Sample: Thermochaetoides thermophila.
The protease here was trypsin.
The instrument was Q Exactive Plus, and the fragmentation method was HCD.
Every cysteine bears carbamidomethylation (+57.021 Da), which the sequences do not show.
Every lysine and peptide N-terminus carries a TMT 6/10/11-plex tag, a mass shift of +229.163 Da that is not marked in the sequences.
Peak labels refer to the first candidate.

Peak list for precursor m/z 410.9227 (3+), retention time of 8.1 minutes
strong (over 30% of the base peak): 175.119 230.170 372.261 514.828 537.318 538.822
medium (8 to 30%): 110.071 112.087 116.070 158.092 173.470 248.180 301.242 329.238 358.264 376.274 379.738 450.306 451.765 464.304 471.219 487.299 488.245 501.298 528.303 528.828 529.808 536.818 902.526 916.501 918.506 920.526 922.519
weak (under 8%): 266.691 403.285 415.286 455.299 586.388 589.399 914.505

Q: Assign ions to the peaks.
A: y1+ 175.119, y4+ 488.245, y6+ 902.526, y6++ 451.765, b1+ 329.238, b3++ 372.261, b5++ 464.304, b6++ 528.828, y1-NH3+ 158.092, y4-NH3+ 471.219, b5-H2O++ 455.299, a1+ 301.242, a2+ 358.264, immonium R-NH3 112.087, cleaved tag 230.170

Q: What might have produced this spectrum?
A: VGKPSER, very likely, 95%

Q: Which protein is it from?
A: chitin synthase (CTHT_0030060, G0S3N8, Chaetomium thermophilum), residues 1177 to 1183.

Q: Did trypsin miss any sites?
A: No missed cleavages.

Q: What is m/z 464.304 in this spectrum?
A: You are looking at b5++ at m/z 464.304, which corresponds to the first 5 residues (VGKPS), charge 2+.